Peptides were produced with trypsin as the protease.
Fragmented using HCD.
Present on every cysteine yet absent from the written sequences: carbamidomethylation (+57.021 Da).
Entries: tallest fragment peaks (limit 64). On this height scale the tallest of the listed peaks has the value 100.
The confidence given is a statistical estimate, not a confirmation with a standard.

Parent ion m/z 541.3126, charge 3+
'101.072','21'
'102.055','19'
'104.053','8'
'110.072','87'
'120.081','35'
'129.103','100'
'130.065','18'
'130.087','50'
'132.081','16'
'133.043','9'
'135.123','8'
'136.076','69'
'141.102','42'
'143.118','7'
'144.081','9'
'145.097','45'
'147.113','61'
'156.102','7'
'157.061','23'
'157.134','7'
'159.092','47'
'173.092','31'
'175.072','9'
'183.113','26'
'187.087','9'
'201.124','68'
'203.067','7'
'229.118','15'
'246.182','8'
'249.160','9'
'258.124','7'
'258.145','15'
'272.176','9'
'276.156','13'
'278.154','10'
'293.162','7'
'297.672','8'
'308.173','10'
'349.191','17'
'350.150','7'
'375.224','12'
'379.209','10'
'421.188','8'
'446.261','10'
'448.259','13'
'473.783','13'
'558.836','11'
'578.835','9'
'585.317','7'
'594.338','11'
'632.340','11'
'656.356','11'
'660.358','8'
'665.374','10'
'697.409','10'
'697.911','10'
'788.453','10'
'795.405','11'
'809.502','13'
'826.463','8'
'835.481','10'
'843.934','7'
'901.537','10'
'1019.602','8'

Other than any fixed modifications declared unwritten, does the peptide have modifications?
No.

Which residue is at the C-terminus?
That is lysine (K).

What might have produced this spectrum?
EVVQRAIGLAHVAMK
Posterior probability: 99%
Competing matches: none

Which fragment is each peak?
129.103 [y1-H2O] | 110.072 [imm H] | 201.124 [a2] | 147.113 [y1] | 130.087 [y1-NH3] | 101.072 [imm Q] | 102.055 [a1] | 349.191 [y3] | 229.118 [b2] | 448.259 [y4] | 594.338 [b5-H2O] | 656.356 [y6] | 697.911 [y13++ M+1] | 379.209 [int GLAH] | 835.481 [b8-H2O] | 278.154 [y2] | 665.374 [b6-H2O] | 308.173 [int AHV] | 697.409 [y13++] | 578.835 [b11-H2O++] | 826.463 [y8] | 297.672 [b5-H2O++] | 1019.602 [b10-H2O] | 104.053 [imm M] | 585.317 [y5] | 293.162 [y5++]